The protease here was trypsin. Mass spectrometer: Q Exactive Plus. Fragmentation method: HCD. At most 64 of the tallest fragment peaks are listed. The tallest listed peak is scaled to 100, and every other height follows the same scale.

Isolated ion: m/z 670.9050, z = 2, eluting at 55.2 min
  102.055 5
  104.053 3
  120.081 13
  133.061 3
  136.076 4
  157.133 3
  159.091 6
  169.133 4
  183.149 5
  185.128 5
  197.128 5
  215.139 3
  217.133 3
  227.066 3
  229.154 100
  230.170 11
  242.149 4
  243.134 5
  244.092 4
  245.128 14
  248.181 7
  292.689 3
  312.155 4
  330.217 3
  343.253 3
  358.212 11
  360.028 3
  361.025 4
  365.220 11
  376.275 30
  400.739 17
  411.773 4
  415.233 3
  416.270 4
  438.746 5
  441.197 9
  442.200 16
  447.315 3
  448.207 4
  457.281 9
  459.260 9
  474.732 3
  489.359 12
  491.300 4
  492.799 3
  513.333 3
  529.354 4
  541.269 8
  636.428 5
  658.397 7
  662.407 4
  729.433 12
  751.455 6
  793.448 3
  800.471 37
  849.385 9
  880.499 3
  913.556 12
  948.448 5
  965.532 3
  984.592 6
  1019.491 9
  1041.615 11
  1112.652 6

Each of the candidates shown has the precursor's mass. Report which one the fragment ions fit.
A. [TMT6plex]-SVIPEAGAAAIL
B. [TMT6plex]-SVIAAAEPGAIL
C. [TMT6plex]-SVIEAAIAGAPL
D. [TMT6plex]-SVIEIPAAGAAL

Chosen: C ([TMT6plex]-SVIEAAIAGAPL).

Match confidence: 0.99
Labelled peaks: 229.154 [y2+]; 416.270 [b2+]; 529.354 [b3+]; 658.397 [b4+]; 729.433 [b5+]; 800.471 [b6+]; 913.556 [b7+]; 984.592 [b8+]; 1041.615 [b9+]; 1112.652 [b10+]; 242.149 [IAG internal]; 102.055 [immonium E]; 230.170 [tag ion]